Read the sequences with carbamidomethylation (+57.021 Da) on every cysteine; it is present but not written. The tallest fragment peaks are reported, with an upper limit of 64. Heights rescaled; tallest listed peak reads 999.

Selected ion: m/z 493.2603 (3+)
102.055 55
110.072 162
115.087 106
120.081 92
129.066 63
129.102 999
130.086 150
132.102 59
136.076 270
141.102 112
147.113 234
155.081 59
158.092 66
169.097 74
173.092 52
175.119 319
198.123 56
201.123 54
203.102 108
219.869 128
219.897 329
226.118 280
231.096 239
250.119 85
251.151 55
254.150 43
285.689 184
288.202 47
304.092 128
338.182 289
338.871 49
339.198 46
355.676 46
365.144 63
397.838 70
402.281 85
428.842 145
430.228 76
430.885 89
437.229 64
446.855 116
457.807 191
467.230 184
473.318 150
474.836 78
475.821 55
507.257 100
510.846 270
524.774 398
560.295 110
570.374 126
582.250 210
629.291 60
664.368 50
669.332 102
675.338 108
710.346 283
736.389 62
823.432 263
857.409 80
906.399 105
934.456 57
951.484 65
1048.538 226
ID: KTEAPQLKDEYR
Confidence in the match: 99%
Runners-up: n/a
Molecular formula: C64H104N18O22
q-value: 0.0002
Protein match: Casein kinase I homolog 2 (YCK2, P23292)
Precursor neutral mass: 1476.759 Da
Order not fixed by the main ion series: T2-E3
Identified fragments:
* 175.119 = y1+ +R
* 338.182 = y2+ +Y
* 467.230 = y3+ +E
* 582.250 = y4+ +D
* 710.346 = y5+ +K
* 355.676 = y5++
* 823.432 = y6+ +L
* 951.484 = y7+ +Q
* 1048.538 = y8+ +P
* 524.774 = y8++
* 560.295 = y9++ +A
* 675.338 = y11++ +TE
* 430.228 = b4+
* 158.092 = y1-NH3+
* 934.456 = y7-NH3+
* 102.055 = imm(E)
* 136.076 = imm(Y)

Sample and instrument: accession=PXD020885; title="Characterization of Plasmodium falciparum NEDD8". The sample comes from Saccharomyces cerevisiae. Sample conditions: strain: BY4741; material: anti-HA immunoprecipitate of cell lysate; genotype: rub1 deletion expressing HA-tagged P. falciparum NEDD8; treatment: anti-HA immunoprecipitation; medium: YPD; extract: in-gel tryptic digest. Proteins were digested with trypsin. Peptides were fragmented with HCD and the spectra were recorded on Q Exactive HF.